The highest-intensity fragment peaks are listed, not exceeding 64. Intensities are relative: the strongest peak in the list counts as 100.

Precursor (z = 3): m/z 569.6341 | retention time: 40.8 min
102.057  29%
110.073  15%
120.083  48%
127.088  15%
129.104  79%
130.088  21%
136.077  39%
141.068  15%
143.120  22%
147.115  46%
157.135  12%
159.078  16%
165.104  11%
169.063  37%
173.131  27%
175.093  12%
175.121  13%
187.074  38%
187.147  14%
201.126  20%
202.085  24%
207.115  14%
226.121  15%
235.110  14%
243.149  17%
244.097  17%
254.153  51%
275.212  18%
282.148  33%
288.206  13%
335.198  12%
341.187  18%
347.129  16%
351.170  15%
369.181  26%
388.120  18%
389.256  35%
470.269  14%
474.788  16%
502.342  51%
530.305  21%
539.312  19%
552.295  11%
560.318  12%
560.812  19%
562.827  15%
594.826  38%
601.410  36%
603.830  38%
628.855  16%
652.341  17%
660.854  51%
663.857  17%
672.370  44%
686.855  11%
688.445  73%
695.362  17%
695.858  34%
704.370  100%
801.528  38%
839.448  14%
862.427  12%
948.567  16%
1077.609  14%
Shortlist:
  EGLSNEEM(+15.99)LSVLNKK (confidence 0.99)
Modifications: oxidation on M8
Elemental formula: C71H123N19O27S
Calculated monoisotopic mass: 1705.8557 Da
Precursor error: +14.5 ppm
Explained intensity: 68%
Cleavages seen: 13 of 14
From protein: Acetate kinase (ackA, A0AB35G0G8)
Position in protein: 277-291
Neutral mass: 1705.880 Da
Order not shown by the fragments: E1-G2
Ions assigned:
147.115 → y1
275.212 → y2
389.256 → y3
502.342 → y4
601.410 → y5
688.445 → y6
801.528 → y7
948.567 → y8
474.788 → y8++
1077.609 → y9
539.312 → y9++
603.830 → y10++
660.854 → y11++
704.370 → y12++
187.074 → b2
129.104 → y1-H2O
130.088 → y1-NH3
530.305 → y9-H2O++
594.826 → y10-H2O++
628.855 → y11-CH4SO++
652.341 → y11-NH3++
672.370 → y12-CH4SO++
695.362 → y12-H2O++
695.858 → y12-NH3++
169.063 → b2-H2O
282.148 → b3-H2O
369.181 → b4-H2O
102.057 → a1
159.078 → a2
173.131 → int(LS-CO)
201.126 → int(LS)
202.085 → int(SN)
243.149 → int(NK)
244.097 → int(NE)

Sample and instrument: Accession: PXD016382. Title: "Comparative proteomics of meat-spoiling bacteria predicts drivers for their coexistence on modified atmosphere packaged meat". Experimental condition: material: bacterial cells; medium: meat simulation medium; time: exponential growth phase. The protease used was trypsin. Mass spectrometer: Q Exactive HF-X. Fragmentation method: HCD.